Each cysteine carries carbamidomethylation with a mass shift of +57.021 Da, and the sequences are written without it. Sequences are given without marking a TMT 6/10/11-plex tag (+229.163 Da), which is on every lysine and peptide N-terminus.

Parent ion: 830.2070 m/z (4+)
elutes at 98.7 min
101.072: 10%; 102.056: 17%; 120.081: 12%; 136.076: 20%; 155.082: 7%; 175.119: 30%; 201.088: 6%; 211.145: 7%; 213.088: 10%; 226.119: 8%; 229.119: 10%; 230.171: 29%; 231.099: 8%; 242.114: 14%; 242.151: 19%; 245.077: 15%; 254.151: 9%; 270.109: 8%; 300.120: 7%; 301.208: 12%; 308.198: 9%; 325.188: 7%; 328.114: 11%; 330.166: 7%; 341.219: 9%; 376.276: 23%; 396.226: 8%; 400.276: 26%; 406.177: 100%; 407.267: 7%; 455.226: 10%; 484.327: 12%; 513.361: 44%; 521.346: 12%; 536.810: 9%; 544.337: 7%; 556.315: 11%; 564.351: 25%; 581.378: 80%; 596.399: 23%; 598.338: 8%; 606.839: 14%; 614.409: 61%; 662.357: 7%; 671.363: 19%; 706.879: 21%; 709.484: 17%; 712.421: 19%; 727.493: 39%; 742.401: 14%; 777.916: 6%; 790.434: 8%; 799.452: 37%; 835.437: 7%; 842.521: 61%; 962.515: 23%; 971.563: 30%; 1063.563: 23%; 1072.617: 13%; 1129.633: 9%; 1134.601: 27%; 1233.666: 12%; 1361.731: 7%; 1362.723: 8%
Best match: AVLTIDETGTEAAAATVLQVATYSMPPIVR
Chance of being right: 0.99
Not ruled out: none in contention
Molecular formula: C144[13C]4H246N35[15N]O47S
Share of listed intensity explained: 69%
Backbone bonds with an ion: 19 of 29
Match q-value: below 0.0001
Labelled peaks:
581.378	y5
614.409	b4
842.521	b6
513.361	b3
727.493	b5
799.452	y7
971.563	b7
175.119	y1
230.171	whole tag
1134.601	y10
400.276	b2
564.351	y5-NH3
962.515	y8
596.399	b4-H2O
1063.563	y9
136.076	immonium Y
242.151	internal LQ
712.421	y6
709.484	b5-H2O
102.056	immonium E
245.077	internal DE
1072.617	b8
1233.666	y11
484.327	y4
301.208	b1
229.119	internal ID
213.088	internal ET-H2O
101.072	immonium Q
1129.633	b9
341.219	internal VLQ
308.198	internal PPI
231.099	internal ET
1362.723	y12 isotope
211.145	internal PI
330.166	internal TID
407.267	internal PPIV
1361.731	y12
201.088	internal EA

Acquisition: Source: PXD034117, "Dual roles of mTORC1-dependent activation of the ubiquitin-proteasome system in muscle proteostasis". Species sampled: Mus musculus. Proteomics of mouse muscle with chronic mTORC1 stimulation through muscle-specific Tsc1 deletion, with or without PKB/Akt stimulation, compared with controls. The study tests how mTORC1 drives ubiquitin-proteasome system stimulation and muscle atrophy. Experimental condition: material: skeletal muscle. Enzymatic digestion was performed using trypsin. Data acquired on Q Exactive HF.